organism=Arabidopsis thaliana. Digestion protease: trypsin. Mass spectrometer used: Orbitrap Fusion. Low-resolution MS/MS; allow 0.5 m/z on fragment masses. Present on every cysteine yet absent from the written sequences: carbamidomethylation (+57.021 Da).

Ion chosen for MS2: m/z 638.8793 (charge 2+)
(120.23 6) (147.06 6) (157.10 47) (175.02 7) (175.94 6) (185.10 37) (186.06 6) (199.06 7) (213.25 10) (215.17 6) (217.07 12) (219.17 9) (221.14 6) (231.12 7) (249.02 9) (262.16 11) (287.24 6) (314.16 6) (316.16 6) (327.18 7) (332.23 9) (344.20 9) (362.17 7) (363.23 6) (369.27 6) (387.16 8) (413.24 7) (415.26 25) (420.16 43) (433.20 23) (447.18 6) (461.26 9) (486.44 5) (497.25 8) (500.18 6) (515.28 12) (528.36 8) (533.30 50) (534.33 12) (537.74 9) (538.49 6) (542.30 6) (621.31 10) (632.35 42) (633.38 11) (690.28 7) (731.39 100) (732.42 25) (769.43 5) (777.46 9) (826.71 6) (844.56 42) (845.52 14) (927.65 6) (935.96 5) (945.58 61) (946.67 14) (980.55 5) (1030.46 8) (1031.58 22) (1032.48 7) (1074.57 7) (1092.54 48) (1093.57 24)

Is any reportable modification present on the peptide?
None to report.

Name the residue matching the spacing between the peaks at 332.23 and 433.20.
Gap of 100.97 observed, consistent with residue mass 101.05 for threonine (T).

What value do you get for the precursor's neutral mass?
It comes to 1275.744 Da, via (m/z − 1.00728) × 2.

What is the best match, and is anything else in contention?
{"ALFTIVVLGTDK": "very strong, 99%"}

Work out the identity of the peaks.
147.06 [y1], 157.10 [a2], 185.10 [b2], 262.16 [y2], 314.16 [b3-H2O], 332.23 [b3], 415.26 [b4-H2O], 420.16 [y4], 433.20 [b4], 515.28 [y5-H2O], 528.36 [b5-H2O], 533.30 [y5], 534.33 [y5 13C], 632.35 [y6], 633.38 [y6 13C], 731.39 [y7], 732.42 [y7 13C], 844.56 [y8], 845.52 [y8 13C], 927.65 [y9-H2O], 945.58 [y9], 946.67 [y9 13C], 1074.57 [y10-H2O], 1092.54 [y10], 1093.57 [y10 13C]

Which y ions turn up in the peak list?
y1, y2, y4, y5, y6, y7, y8, y9 and y10.